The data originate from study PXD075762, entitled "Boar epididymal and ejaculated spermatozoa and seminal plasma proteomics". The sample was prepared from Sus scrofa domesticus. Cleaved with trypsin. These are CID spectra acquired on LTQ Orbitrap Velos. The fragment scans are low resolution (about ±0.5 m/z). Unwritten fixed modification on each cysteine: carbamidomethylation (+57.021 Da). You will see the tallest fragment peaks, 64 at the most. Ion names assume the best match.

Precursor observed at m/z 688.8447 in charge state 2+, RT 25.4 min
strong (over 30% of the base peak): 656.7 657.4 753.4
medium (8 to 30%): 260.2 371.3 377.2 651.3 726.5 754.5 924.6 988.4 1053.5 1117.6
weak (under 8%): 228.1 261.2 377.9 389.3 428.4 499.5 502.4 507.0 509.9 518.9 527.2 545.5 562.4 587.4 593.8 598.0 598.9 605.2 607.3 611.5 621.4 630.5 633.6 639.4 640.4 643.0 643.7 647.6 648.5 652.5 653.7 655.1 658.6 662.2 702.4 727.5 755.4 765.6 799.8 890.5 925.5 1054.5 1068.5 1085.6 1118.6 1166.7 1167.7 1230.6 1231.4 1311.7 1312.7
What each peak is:
y2 +LK	260.2
y3 +E	389.3
y5 +M(+15.99)D	651.3
y10^2	639.4
b2 +VQ	228.1
b5 +NIR	611.5
b6 +D	726.5
b8 +M(+15.99)D	988.4
b9 +E	1117.6
b10 +L	1230.6
y3-H2O	371.3
y5 13C	652.5
b6 13C	727.5
b9 13C	1118.6
Proposed peptide: VQNIRDM(+15.99)DELK (0.99)
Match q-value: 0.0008 | Taxon: Sus scrofa | Measured neutral mass: 1375.675 Da | Stretches of unproven order: N3-R5, M7-D8